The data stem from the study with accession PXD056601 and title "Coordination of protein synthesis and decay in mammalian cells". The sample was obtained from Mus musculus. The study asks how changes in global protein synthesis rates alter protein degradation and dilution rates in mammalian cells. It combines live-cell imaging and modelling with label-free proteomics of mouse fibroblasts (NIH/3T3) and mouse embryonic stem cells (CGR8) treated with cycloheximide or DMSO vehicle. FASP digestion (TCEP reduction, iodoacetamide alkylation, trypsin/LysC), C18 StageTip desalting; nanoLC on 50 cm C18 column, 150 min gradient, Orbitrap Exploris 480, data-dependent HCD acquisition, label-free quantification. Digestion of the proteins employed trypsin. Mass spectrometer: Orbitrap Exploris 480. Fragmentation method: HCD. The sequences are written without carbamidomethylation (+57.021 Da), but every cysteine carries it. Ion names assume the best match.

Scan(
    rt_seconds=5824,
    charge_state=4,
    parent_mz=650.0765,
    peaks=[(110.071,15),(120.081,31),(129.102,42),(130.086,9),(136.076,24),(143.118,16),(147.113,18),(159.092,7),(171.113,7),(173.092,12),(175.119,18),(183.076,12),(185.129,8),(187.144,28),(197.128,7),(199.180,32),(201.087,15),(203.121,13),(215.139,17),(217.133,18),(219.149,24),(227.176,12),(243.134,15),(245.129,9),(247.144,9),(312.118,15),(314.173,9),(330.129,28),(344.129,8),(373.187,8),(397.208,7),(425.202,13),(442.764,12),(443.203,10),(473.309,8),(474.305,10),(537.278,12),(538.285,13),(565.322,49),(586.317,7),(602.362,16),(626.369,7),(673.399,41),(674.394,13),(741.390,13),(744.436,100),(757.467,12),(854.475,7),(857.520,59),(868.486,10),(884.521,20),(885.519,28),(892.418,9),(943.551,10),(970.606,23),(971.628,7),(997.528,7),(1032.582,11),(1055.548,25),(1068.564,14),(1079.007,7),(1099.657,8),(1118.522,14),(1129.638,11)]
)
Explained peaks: 147.113 [y1 +K] | 892.418 [y8] | 1118.522 [y10 +PE] | 1079.007 [y18^2+] | 227.176 [b2 +LI] | 129.102 [y1-H2O] | 130.086 [y1-NH3] | 199.180 [a2] | 136.076 [immonium Y]
Candidate sequences:
1. LITLEEEMTKYKPESDELTAEK - 0.60
Observed mass: 2596.277 Da